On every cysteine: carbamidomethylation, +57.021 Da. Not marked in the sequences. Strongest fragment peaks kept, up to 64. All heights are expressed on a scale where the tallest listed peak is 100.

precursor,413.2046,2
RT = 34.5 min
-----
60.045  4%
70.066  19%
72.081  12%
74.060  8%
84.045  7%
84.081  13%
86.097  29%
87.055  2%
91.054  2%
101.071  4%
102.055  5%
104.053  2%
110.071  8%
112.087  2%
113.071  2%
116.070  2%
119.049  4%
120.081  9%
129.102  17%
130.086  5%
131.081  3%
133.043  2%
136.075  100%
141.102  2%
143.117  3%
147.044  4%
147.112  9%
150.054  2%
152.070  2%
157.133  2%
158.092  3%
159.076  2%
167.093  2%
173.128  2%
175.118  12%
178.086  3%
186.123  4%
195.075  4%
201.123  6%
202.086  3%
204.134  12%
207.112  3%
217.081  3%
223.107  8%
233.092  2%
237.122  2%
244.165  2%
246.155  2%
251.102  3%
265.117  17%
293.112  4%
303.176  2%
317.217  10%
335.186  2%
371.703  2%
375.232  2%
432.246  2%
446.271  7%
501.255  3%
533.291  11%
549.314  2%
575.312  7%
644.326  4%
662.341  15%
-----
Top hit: YETDLGK, almost certain, 99%
Modified residues: none; Elemental formula: C36H56N8O14; Theoretical neutral mass: 824.3916 Da; Mass error: +3.7 ppm; Matched intensity: 57%; Bonds covered: 5 of 6
Identified fragments: 74.060 (imm. T), 84.045 (imm. E-18), 84.081 (imm. K-17), 86.097 (imm. L/I), 102.055 (imm. E), 129.102 (y1-18), 130.086 (y1-17), 136.075 (imm. Y), 147.112 (y1), 186.123 (y2-18), 204.134 (y2), 217.081 (internal TD), 265.117 (a2), 293.112 (b2), 317.217 (y3), 432.246 (y4), 533.291 (y5), 644.326 (y6-18)

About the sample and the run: The sample was obtained from Mus musculus. Sample conditions: genotype: wild type. Digestion: trypsin. Acquisition: HCD on Q Exactive Plus.